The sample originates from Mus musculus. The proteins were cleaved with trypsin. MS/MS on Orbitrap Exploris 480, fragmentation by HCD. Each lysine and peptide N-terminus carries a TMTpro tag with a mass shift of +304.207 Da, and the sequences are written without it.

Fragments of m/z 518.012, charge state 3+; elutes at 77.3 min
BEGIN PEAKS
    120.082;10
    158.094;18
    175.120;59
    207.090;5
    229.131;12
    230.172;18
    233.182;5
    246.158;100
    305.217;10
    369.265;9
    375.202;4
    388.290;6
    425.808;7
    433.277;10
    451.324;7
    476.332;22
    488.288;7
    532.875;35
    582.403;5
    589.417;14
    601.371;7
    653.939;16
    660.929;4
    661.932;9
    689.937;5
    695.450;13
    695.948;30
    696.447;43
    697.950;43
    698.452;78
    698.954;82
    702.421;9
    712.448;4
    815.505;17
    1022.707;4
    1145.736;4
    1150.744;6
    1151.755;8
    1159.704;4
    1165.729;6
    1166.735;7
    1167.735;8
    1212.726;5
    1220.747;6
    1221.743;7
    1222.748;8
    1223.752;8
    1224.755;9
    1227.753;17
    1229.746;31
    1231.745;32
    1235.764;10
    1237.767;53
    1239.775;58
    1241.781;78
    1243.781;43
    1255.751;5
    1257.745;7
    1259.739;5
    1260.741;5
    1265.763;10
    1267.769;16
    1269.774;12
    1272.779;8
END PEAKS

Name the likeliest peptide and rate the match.
KLTLLEAR [very high, 99%]

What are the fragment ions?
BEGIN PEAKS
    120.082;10 ?
    158.094;18 y1-17
    175.120;59 y1
    207.090;5 ?
    229.131;12 y2-17
    230.172;18 ?
    233.182;5 ?
    246.158;100 y2
    305.217;10 tag ion
    369.265;9 b1(2+)
    375.202;4 y3
    388.290;6 ?
    425.808;7 b2(2+)
    433.277;10 ?
    451.324;7 ?
    476.332;22 b3(2+)
    488.288;7 y4
    532.875;35 b4(2+)
    582.403;5 ?
    589.417;14 b5(2+)
    601.371;7 y5
    653.939;16 b6(2+)
    660.929;4 ?
    661.932;9 ?
    689.937;5 ?
    695.450;13 ?
    695.948;30 ?
    696.447;43 ?
    697.950;43 ?
    698.452;78 ?
    698.954;82 ?
    702.421;9 y6
    712.448;4 ?
    815.505;17 y7
    1022.707;4 ?
    1145.736;4 ?
    1150.744;6 ?
    1151.755;8 ?
    1159.704;4 ?
    1165.729;6 ?
    1166.735;7 ?
    1167.735;8 ?
    1212.726;5 ?
    1220.747;6 ?
    1221.743;7 ?
    1222.748;8 ?
    1223.752;8 ?
    1224.755;9 ?
    1227.753;17 ?
    1229.746;31 ?
    1231.745;32 ?
    1235.764;10 ?
    1237.767;53 ?
    1239.775;58 ?
    1241.781;78 ?
    1243.781;43 ?
    1255.751;5 ?
    1257.745;7 ?
    1259.739;5 ?
    1260.741;5 ?
    1265.763;10 ?
    1267.769;16 ?
    1269.774;12 ?
    1272.779;8 ?
END PEAKS

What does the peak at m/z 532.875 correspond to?
The peak at m/z 532.875 is the ion b4(2+), which here means the first 4 residues (KLTL), charge 2+.

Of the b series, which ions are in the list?
b1, b2, b3, b4, b5 and b6.